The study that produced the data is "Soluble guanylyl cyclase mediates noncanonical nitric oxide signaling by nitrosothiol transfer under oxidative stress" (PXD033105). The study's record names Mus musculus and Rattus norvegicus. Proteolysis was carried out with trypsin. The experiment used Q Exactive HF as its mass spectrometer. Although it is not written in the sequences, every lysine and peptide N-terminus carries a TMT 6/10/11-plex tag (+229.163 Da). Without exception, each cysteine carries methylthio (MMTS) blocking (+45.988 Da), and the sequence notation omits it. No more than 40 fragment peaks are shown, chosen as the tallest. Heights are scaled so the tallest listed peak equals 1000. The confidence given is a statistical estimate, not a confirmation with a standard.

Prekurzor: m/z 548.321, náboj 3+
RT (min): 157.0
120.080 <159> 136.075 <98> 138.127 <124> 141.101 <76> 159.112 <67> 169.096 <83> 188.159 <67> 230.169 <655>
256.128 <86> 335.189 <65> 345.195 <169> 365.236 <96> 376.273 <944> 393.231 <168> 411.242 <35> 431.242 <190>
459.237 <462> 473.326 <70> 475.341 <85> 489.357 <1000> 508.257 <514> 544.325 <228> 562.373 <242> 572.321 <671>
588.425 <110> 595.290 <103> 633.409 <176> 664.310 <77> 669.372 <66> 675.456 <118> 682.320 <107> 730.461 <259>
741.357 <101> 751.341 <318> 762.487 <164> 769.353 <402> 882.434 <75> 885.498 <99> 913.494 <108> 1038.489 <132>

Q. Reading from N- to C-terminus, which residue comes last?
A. K, lysine.

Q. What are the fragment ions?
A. 376.273 y1 +K, 475.341 y2 +V, 562.373 y3 +S, 633.409 y4 +A, 730.461 y5 +P, 345.195 b1 +D, 459.237 b2 +N, 572.321 b3 +L, 669.372 b4 +P, 913.494 b6 +PF, 431.242 a2, 544.325 a3, 885.498 a6, 141.101 internal PA-CO, 169.096 internal PA, 256.128 internal PAS, 120.080 imm F, 230.169 whole tag

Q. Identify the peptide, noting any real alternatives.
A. DNLPPFPASVK (99%)

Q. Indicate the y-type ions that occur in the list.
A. y1, y2, y3, y4 and y5.

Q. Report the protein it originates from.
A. Gephyrin (Gphn, Q8BUV3, Mus musculus), residues 396 to 406 (not unique: other genes encoding it, 1).

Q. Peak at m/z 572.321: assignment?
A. The ion b3 accounts for m/z 572.321: the first 3 residues (DNL), charge 1+.

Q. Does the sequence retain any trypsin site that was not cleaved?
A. No missed cleavages.